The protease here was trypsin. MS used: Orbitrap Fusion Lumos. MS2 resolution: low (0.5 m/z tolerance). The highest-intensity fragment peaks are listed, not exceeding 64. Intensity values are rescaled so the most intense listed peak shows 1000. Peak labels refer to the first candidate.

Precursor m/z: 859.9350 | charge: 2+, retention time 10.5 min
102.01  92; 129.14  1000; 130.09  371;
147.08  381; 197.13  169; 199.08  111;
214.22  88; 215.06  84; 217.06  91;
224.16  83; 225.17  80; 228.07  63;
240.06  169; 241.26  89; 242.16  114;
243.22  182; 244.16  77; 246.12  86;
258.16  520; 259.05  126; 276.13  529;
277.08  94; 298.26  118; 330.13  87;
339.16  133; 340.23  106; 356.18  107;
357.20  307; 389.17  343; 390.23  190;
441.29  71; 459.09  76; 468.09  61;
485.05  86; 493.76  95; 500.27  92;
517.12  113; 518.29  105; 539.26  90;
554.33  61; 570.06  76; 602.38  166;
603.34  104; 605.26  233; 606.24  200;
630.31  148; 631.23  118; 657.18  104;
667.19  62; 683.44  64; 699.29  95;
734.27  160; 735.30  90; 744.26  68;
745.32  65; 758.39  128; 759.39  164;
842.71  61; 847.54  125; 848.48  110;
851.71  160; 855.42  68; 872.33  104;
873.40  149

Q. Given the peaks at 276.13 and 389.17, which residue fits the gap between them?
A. A residue mass of 113.08, that of leucine or isoleucine (L/I), matches the observed gap of 113.04.

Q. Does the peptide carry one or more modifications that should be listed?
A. Yes. Present: carbamidomethylation on C4.

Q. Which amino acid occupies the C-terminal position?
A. K (lysine).

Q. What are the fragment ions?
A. 147.08: y1 +K | 276.13: y2 +E | 389.17: y3 +I | 518.29: y4 +E | 605.26: y5 +S | 734.27: y6 +E | 847.54: y7 +L | 242.16: b2 +KL | 357.20: b3 +D | 517.12: b4 +C(+57.02) | 630.31: b5 +I | 758.39: b6 +Q | 872.33: b7 +N | 129.14: y1-H2O | 258.16: y2-H2O | 224.16: b2-H2O | 339.16: b3-H2O | 855.42: b7-NH3 | 214.22: a2 | 500.27: y4-H2O or b4-NH3 | 735.30: y6+i

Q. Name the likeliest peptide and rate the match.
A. KLDC(+57.02)IQNLESEIEK (prob. 0.99)